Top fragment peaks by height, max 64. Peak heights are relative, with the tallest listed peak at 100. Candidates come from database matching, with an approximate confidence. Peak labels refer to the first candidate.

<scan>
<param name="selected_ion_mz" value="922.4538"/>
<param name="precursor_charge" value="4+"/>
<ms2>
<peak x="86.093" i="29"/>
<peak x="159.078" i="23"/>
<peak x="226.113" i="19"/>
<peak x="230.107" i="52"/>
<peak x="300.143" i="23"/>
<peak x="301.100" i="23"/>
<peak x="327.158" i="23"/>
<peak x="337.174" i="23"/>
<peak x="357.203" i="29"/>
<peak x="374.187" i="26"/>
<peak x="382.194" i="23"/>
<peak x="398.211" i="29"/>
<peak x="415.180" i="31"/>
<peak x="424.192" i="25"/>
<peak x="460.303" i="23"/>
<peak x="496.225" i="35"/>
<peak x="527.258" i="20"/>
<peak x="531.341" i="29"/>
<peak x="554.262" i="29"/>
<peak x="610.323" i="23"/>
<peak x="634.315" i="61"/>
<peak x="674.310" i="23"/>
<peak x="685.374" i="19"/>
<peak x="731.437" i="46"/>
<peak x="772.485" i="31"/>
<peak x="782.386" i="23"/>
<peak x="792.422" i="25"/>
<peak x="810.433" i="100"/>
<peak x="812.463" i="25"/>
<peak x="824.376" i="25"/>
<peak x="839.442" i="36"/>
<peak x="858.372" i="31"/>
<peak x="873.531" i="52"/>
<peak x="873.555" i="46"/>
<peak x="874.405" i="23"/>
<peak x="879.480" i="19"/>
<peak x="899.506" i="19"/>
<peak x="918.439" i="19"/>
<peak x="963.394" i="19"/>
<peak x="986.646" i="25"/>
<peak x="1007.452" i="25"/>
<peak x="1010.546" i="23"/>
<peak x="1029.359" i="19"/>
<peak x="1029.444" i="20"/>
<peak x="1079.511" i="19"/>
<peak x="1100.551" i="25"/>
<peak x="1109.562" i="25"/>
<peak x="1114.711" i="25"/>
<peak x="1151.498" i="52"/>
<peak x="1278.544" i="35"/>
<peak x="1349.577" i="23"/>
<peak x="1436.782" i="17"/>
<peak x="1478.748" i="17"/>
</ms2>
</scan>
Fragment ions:
ion	m/z
y4	460.303
y5	531.341
y7	772.485
y8	873.531
b8	874.405
b18²⁺	1029.444
b23³⁺	858.372
b23-NH3²⁺	1278.544
Ranked matches:
1. KLDSDDLSC[Carbamidomethyl]QDATHTQIEEDVATQLTQLASIIK	0.90
Formula: C154H256N42O60S
Precursor error: -3.6 ppm
Backbone bonds with an ion: 7 of 32
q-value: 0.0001
Protein match: Methylcytosine dioxygenase TET1 (TET1, Q8NFU7)
Protein positions: 1057-1089
Residues the ladder does not order: K1-S8, C9-E18, E19-T23, Q24-L25, Q27-L28, S30-K33

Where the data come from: The sample under study is from Homo sapiens. Conditions of this sample: strain: induced pluripotent stem cell line 606A1, passage 46; material: cell lysate. Proteins were digested with trypsin. Mass spectrometer used: TripleTOF 5600.